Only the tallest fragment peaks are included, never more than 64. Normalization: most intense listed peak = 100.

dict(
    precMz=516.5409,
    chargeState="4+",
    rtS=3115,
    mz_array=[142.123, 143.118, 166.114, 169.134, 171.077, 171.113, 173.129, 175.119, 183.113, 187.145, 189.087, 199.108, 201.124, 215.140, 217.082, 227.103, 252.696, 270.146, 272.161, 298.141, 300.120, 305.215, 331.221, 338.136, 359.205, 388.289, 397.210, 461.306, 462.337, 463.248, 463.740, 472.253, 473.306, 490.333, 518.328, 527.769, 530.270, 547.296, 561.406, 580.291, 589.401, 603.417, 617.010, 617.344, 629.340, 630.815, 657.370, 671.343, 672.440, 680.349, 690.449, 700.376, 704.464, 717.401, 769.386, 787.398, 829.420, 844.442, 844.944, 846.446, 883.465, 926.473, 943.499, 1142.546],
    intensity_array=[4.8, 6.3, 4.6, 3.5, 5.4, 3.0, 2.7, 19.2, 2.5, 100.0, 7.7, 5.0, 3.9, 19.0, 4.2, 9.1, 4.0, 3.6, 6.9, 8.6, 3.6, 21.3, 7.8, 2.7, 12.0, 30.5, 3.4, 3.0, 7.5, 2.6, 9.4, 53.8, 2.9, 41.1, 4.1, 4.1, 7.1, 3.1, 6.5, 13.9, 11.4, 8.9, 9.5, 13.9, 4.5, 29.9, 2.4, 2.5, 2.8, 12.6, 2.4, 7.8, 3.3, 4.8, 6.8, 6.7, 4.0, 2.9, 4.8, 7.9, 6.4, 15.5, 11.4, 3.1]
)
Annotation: 175.119: y1; 331.221: y2; 166.114: y2^2; 547.296: y4; 717.401: y6; 359.205: y6^2; 846.446: y7; 943.499: y8; 472.253: y8^2; 580.291: y10^2; 630.815: y11^2; 680.349: y12^2; 617.010: y14^3; 215.140: b2; 272.161: b3; 704.464: b4; 530.270: y4-17; 629.340: y5-17; 700.376: y6-17; 829.420: y7-17; 926.473: y8-17; 463.248: y8-18^2; 463.740: y8-17^2; 527.769: y9-18^2; 1142.546: y10-17; 671.343: y12-18^2; 187.145: a2; 143.118: internal-LG-28; 171.077: internal-TS-18; 171.113: internal-LG; 173.129: internal-VT-28; 183.113: internal-VT-18; 189.087: internal-TS; 199.108: internal-EP-28; 201.124: internal-VT; 217.082: internal-SE; 227.103: internal-EP; 298.141: internal-PEA; 397.210: internal-PEAV; 462.337: internal-GK(tmtpro)-28; 490.333: internal-GK(tmtpro); 589.401: internal-GK(tmtpro)V; 603.417: internal-LGK(tmtpro); 690.449: internal-GK(tmtpro)VT; 305.215: cleaved tag; 617.344: y14^3+i
Proposed sequence: TLGK(tmtpro)VTSEPEAVSERR
Reliability: secure
Modified residues: a TMTpro tag on K4
Theoretical neutral mass: 2062.1343 Da
Mass error: +0.1 ppm
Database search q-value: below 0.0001
Protein: Microtubule-associated protein 2 (Map2, P20357)
Position in protein: 514-529
Neutral mass: 2062.134 Da
Order not shown by the fragments: T1-L2, S7-E8, A11-V12, S13-E14

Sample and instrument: The sample material stems from Mus musculus. The sample: strain: Ts65Dn x B6C3F1 offspring; material: cerebral cortex synaptic fraction; extract: Triton-insoluble synaptic fraction. enzyme=trypsin. Run on Orbitrap Fusion.